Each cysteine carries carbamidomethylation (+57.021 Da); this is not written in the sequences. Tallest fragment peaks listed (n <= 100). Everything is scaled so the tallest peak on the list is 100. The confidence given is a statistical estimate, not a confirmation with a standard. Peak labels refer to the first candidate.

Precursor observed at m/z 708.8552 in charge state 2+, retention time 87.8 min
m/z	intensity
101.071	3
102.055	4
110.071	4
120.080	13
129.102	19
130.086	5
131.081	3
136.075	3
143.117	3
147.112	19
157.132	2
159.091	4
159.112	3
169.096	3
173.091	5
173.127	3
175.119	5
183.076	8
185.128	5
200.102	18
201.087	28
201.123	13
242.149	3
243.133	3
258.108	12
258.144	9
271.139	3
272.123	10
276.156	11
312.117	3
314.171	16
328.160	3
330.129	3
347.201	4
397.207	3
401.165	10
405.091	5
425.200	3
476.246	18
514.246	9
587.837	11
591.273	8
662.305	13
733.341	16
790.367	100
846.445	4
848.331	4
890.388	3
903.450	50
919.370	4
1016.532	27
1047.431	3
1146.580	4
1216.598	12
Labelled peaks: 102.055 immonium E, 173.091 a2+, 175.119 y1+, 183.076 b2-H2O+, 200.102 int. GAA, 201.087 b2+, 242.149 int. LGA, 243.133 int. EL, 258.108 int. AAD, 272.123 b3+, 312.117 int. Q[Deamidated]AE-H2O, 314.171 int. AEL, 330.129 int. Q[Deamidated]AE, 347.201 y3+, 401.165 b4+, 476.246 y4+, 514.246 b5+, 591.273 y5+, 662.305 y6+, 733.341 y7+, 790.367 y8+, 903.450 y9+, 1016.532 y10+, 1216.598 y12+
Putative peptide: AQ[Deamidated]AELLGAADEATR (prob. 98%)
Chemical formula: C58H97N17O24
Monoisotopic mass: 1415.6892 Da
Backbone bonds with an ion: 11 of 13
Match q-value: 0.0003
Species: Macaca mulatta
Residues whose order the peaks leave open: A1-Q2, A12-T13

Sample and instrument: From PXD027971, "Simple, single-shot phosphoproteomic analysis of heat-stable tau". Species listed for the study: Macaca mulatta and Rattus norvegicus. Experimental condition: material: dorsolateral prefrontal cortex; time: 19.5 years of age; age group: aged, low tau phosphorylation; extract: heat-stable fraction, total lysate (unenriched). Enzyme used for proteolysis: trypsin. Measurements were performed with Q Exactive as the instrument.